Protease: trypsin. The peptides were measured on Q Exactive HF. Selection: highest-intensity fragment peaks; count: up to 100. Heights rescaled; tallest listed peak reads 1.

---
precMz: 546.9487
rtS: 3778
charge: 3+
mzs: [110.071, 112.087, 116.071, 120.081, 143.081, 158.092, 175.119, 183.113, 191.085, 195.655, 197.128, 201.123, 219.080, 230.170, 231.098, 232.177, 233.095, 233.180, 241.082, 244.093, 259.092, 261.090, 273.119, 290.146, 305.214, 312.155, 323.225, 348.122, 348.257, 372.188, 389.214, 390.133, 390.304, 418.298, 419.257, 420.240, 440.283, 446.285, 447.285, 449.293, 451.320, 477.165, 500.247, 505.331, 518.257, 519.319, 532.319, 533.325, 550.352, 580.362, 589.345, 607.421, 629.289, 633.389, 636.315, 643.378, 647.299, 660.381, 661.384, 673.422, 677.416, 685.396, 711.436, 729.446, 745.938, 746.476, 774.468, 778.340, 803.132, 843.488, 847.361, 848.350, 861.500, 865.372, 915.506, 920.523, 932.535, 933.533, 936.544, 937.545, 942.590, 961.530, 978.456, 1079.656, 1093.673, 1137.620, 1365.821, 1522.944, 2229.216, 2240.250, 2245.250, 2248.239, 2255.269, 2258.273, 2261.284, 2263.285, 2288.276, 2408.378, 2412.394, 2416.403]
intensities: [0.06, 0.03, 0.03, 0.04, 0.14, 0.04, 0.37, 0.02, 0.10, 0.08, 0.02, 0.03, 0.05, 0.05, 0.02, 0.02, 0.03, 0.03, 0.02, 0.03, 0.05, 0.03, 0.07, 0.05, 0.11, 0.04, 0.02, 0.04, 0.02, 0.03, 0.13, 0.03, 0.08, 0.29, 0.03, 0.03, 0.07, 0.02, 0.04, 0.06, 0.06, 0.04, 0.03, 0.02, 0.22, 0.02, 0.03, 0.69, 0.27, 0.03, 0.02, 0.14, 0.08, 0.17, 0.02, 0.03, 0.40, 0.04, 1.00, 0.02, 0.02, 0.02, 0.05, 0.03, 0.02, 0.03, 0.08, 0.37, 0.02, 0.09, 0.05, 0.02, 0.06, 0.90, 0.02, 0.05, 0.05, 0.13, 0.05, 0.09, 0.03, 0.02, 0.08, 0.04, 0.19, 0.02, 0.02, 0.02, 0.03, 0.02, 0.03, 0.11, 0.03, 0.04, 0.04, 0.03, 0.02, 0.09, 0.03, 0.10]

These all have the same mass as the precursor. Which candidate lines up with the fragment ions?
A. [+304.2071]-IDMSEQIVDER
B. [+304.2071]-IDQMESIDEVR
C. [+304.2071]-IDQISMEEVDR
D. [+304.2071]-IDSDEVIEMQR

[+304.2071]-IDQISMEEVDR, choice C.

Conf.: 0.99
Fragment assignments: 112.087 imm R-NH3, 158.092 y1-NH3, 175.119 y1, 183.113 IS-H2O internal, 191.085 SM-CO internal, 201.123 IS internal, 219.080 SM internal, 231.098 EE-CO internal, 233.095 ME-CO internal, 241.082 EE-H2O internal, 244.093 DQ internal, 259.092 EE internal, 261.090 ME internal, 273.119 y2-NH3, 290.146 y2, 305.214 tag ion, 348.122 SME internal, 372.188 y3-NH3, 389.214 y3, 390.133 MEE internal, 390.304 a1, 418.298 b1, 477.165 SMEE internal, 500.247 y4-H2O, 505.331 a2, 518.257 y4, 533.325 b2, 629.289 y5-H2O, 633.389 a3, 643.378 b3-H2O, 647.299 y5, 661.384 b3, 746.476 a4, 774.468 b4, 778.340 y6, 843.488 b5-H2O, 847.361 y7-H2O, 848.350 y7-NH3, 861.500 b5, 865.372 y7, 978.456 y8